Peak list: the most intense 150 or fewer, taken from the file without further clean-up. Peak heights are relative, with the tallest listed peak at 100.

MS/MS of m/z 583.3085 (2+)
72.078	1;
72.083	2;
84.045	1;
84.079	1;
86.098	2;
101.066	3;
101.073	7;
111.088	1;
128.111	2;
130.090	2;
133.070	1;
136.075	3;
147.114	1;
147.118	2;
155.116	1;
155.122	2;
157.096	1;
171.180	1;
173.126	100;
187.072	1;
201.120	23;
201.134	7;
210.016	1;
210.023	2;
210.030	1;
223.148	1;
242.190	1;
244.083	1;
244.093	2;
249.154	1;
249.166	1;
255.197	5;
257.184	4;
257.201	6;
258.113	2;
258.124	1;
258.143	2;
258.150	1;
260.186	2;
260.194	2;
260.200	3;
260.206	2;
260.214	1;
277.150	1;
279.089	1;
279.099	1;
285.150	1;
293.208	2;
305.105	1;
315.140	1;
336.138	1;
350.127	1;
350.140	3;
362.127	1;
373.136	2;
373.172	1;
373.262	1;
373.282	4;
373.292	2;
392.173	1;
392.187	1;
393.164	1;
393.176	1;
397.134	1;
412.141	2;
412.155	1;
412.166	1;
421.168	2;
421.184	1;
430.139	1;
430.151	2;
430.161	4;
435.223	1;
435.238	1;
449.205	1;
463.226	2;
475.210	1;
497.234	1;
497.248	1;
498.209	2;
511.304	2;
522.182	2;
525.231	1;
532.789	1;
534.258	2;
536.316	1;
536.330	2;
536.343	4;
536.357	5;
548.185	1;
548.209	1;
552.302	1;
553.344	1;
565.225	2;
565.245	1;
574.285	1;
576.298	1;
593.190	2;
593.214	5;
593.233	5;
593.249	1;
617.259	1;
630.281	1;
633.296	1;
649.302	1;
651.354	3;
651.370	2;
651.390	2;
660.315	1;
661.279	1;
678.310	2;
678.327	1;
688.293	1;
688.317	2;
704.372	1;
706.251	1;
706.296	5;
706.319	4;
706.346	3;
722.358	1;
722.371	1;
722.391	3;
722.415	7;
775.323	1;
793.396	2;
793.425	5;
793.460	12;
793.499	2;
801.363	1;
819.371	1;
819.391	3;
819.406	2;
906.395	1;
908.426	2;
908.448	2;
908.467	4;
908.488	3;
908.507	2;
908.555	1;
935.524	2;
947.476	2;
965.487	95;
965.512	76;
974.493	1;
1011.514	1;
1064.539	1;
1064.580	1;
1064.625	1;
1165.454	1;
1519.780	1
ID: TVGDAADYILK
Probability: 99%
Protein: Acyl carrier protein (acpP, A0A2U8NSV4); Position in protein: 69-79; Protein's organism: Streptomyces globisporus; Precursor neutral mass: 1164.602 Da
Peaks accounted for:
mz,ion
72.08,imm. V
86.10,imm. L/I
136.08,imm. Y
147.11,y1
157.10,int. VG
173.13,a2
187.07,int. DA
201.12,b2
244.09,int. GDA
258.14,b3
260.19,y2
279.10,int. DY
373.14,int. DAAD
373.17,b4
373.28,y3
421.17,int. AADY
497.23,b6-H2O
532.79,y10++
536.34,y4
630.28,b7
651.37,y5
722.42,y6
775.32,b8-H2O
793.46,y7
908.47,y8
947.48,y9-H2O
965.49,y9
1064.58,y10

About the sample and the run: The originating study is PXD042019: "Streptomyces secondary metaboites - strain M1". Derived from Streptomyces globisporus. Recorded for this sample: strain: M1 (rhizosphere isolate); material: mycelium (intracellular proteins); time: 3 days; extract: tryptic/Lys-C peptides of TCA-precipitated protein. Enzymatic digestion was performed using trypsin. Tandem mass spectra were obtained on TripleTOF 5600.